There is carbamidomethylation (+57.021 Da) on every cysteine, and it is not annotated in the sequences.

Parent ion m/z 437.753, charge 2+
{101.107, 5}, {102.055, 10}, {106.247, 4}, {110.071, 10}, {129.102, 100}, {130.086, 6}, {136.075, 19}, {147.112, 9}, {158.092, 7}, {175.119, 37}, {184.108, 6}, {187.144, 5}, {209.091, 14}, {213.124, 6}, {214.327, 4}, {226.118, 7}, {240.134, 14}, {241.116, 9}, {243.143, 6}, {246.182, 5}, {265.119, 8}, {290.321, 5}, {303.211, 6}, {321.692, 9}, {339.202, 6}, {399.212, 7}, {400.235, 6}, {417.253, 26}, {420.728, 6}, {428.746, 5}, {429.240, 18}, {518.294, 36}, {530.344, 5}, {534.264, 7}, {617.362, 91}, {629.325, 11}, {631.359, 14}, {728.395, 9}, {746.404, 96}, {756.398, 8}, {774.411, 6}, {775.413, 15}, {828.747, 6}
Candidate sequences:
1. KEVTLER | 0.90
2. KENEKVK | 0.05
More than one sequence is compatible with the scan.
Elemental formula: C37H67N11O13
Matched intensity: 50%
Cleavages seen: 4 of 6
Fragment matches (best match): 746.404 (y6+), 617.362 (y5+), 175.119 (y1+), 518.294 (y4+), 429.240 (prec-NH3++), 240.134 (b2-H2O+), 102.055 (imm E), 241.116 (b2-NH3+), 728.395 (y6-H2O+), 158.092 (y1-NH3+), 339.202 (b3-H2O+), 428.746 (prec-H2O++), 101.107 (a1+)

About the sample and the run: The sample is from Homo sapiens. Recorded for this sample: material: retinal pigment epithelium, organelle-enriched fraction; clinical group: early AMD (Minnesota Grading System stage 2). Cleavage enzyme: trypsin. Spectrometer: Orbitrap Fusion Lumos.